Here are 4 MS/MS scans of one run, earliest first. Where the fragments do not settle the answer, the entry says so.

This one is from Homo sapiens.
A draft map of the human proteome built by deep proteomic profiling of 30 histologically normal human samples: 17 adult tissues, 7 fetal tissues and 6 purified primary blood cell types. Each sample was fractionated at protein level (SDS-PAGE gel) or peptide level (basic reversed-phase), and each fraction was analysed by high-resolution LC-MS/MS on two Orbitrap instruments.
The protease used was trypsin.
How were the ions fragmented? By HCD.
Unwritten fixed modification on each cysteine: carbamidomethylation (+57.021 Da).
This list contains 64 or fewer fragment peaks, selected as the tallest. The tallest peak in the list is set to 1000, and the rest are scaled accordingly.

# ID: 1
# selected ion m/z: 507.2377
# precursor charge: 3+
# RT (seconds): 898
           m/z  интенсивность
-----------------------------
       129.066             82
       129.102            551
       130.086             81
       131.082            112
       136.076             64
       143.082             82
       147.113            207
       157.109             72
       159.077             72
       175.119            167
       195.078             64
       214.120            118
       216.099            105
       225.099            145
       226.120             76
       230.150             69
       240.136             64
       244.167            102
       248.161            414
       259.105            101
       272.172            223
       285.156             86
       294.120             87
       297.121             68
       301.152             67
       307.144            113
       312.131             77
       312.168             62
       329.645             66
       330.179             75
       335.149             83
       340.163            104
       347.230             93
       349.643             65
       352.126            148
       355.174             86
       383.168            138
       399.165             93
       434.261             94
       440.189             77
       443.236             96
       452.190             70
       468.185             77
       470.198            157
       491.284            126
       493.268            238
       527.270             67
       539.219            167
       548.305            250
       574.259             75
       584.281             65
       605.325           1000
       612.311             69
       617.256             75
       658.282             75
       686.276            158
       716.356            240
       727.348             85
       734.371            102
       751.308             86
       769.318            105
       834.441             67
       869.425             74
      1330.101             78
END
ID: ASSHSSQ(+0.98)TQGGGSVTK
Certainty: confident
Error: +0.2 ppm
Source protein: Prelamin-A/C (LMNA, P02545)
Observed mass: 1518.691 Da
Stretches of unproven order: A1-S2, S3-H4, S6-Q7, T8-Q9
Peak labels: {"y1": 147.113, "y2": 248.161, "y3": 347.230, "y4": 434.261, "y5": 491.284, "y6": 548.305, "y7": 605.325, "y9": 834.441, "b2": 159.077, "b4": 383.168, "b5": 470.198, "b7": 686.276, "y1-H2O": 129.102, "y1-NH3": 130.086, "y2-H2O": 230.150, "y8-NH3": 716.356, "b5-H2O": 452.190, "b6-H2O": 539.219, "b8-H2O": 769.318, "a2": 131.082, "a4": 355.174, "a7": 658.282, "int. SH": 225.099, "int. GGGS": 259.105, "int. SSH-H2O": 294.120, "int. GGSV": 301.152, "int. SSH": 312.131, "int. SSHS": 399.165}

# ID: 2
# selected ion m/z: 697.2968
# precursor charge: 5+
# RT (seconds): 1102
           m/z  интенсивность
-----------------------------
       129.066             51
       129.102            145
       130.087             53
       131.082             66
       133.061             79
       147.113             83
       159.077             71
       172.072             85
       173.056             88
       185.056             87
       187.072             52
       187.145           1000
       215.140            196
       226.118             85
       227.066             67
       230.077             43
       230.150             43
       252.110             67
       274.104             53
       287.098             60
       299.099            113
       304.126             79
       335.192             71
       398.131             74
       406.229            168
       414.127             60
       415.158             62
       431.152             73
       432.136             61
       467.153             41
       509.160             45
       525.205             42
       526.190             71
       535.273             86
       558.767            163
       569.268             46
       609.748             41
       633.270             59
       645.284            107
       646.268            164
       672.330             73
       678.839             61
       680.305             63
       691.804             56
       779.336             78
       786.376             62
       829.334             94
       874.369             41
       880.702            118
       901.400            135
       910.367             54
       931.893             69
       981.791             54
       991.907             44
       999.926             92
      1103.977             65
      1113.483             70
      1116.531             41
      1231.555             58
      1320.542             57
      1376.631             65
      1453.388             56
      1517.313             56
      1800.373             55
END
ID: TLN(+0.98)GGSDAQDGNQPQHNGESNEDSKDNHEASTK
Certainty: tentative
Could also be: TLNGGSDAQDGNQPQHN(+0.98)GESNEDSKDNHEASTK, doubtful; TLNGGSDAQDGN(+0.98)QPQHNGESNEDSKDNHEASTK, doubtful
Too few site-determining ions to place the modification firmly.
Observed mass: 3481.448 Da
Peak labels for the first candidate: {"y1": 147.113, "y3": 335.192, "y4": 406.229, "y5": 535.273, "y6": 672.330, "y7": 786.376, "y8": 901.400, "y10": 1116.531, "y10++": 558.767, "y11": 1231.555, "y16++": 874.369, "y18++": 999.926, "b2": 215.140, "b7": 646.268, "y1-H2O": 129.102, "y1-NH3": 130.087, "y2-H2O": 230.150, "y20-NH3++": 1103.977, "a2": 187.145, "int. AS-CO": 131.082, "int. AS": 159.077, "int. GN": 172.072, "int. N(+0.98)G": 173.056, "int. DA": 187.072, "int. QP": 226.118, "int. DN": 230.077, "int. HN": 252.110, "int. SDA": 274.104, "int. DGN": 287.098, "int. QDGN": 415.158}

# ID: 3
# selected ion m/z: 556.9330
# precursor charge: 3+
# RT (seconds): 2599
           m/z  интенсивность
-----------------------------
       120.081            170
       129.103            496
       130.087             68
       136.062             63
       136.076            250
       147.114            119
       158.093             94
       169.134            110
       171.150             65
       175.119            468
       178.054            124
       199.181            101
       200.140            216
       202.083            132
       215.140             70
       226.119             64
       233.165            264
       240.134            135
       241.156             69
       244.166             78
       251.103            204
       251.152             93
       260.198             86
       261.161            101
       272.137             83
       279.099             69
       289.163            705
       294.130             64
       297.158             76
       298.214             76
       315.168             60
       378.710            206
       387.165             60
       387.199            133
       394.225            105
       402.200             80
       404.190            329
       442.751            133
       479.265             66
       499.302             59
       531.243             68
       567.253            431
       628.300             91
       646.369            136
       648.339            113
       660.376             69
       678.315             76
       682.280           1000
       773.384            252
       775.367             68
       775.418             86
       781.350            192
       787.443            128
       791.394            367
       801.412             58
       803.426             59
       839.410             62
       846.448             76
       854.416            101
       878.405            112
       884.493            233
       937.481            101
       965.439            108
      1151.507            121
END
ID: IFQ(+0.98)KGESPVDYDGGR
Certainty: confident
Error: -1.2 ppm
Source protein: Protein disulfide-isomerase A6 (PDIA6, Q15084)
Observed mass: 1667.777 Da
Stretches of unproven order: I1-F2, Q3-K4, G5-E6
Peak labels: {"y1": 175.119, "y3": 289.163, "y4": 404.190, "y5": 567.253, "y6": 682.280, "y7": 781.350, "y8": 878.405, "y9": 965.439, "y11": 1151.507, "b2": 261.161, "b7": 791.394, "y1-NH3": 158.093, "y3-NH3": 272.137, "y4-NH3": 387.165, "b7-H2O": 773.384, "b7-H2O++": 387.199, "a2": 233.165, "int. DY-CO": 251.103, "int. DY": 279.099, "int. Q(+0.98)KG": 315.168, "int. KGES": 402.200, "imm(F)": 120.081, "imm(Y)": 136.076}

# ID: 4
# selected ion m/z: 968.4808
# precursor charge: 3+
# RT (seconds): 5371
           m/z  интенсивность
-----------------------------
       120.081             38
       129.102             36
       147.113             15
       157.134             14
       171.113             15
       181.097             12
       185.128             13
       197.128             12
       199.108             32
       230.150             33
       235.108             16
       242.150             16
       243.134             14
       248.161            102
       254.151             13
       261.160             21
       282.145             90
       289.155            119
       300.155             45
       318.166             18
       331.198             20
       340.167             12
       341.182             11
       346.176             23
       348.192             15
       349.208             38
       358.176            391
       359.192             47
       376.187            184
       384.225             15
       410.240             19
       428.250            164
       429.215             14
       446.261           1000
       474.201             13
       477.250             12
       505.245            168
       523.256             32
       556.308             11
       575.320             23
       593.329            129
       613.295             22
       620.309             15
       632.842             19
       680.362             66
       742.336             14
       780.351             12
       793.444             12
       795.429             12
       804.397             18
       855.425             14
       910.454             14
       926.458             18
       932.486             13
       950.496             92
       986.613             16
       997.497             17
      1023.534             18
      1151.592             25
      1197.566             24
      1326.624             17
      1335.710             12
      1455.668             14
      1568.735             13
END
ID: (-17.03)-QIELEKADIQLALEEAEAALEHEEAK
Certainty: fairly confident
Error: -8.3 ppm
Source protein: Myosin-3 (MYH3, P11055)
Observed mass: 2902.421 Da
Stretches of unproven order: Q1-A7, A16-E17, H22-A25
Peak labels: {"y1": 147.113, "y5": 613.295, "y6": 742.336, "y7": 855.425, "y8": 926.458, "y9": 997.497, "y11": 1197.566, "y12": 1326.624, "y13": 1455.668, "y14": 1568.735, "b7": 795.429, "b8": 910.454, "b9": 1023.534, "b10": 1151.592, "b11++": 632.842, "b12": 1335.710, "y1-H2O": 129.102, "a2": 197.128}